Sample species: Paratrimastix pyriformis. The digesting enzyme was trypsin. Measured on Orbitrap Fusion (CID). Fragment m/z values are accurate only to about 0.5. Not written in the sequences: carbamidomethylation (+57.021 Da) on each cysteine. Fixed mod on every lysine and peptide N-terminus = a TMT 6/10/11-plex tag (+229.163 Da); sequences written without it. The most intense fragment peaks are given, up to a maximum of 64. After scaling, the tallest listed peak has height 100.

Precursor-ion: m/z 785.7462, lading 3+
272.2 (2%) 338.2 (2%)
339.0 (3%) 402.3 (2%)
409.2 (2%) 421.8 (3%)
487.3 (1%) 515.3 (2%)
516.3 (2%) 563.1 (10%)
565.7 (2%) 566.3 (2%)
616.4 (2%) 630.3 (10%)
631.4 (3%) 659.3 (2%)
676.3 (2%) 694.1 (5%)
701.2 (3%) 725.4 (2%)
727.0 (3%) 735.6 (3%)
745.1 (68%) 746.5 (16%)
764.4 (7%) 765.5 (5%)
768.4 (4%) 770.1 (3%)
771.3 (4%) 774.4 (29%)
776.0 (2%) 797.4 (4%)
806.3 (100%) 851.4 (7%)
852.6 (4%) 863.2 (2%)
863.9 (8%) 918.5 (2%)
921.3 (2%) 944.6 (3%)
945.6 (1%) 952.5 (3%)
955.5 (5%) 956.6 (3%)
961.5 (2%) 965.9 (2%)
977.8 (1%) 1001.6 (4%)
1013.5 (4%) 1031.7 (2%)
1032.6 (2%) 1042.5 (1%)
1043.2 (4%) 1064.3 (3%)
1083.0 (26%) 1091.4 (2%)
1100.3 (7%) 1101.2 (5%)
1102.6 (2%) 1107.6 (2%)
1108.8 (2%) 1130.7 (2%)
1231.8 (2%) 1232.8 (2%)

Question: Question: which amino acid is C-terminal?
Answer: R, that is, arginine.

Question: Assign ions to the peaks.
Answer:
* 806.3 = y(13)^2
* 745.1 = b(5)
* 1083.0 = b(17)-NH3^2
* 630.3 = b(4)
* 563.1 = y(9)^2
* 863.9 = y(14)^2
* 955.5 = b(7)
* 944.6 = y(8)-NH3
* 956.6 = b(7)+i
* 631.4 = b(4)+i
* 1231.8 = b(9)
* 1102.6 = b(8)
* 1232.8 = b(9)+i
* 945.6 = y(8)-NH3+i

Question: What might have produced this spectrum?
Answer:
- TALDDPLFEYGVETFRPR (very strong)

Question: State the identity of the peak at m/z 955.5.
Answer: Assignment for m/z 955.5: b(7), i.e. the first 7 residues (TALDDPL), charge 1+.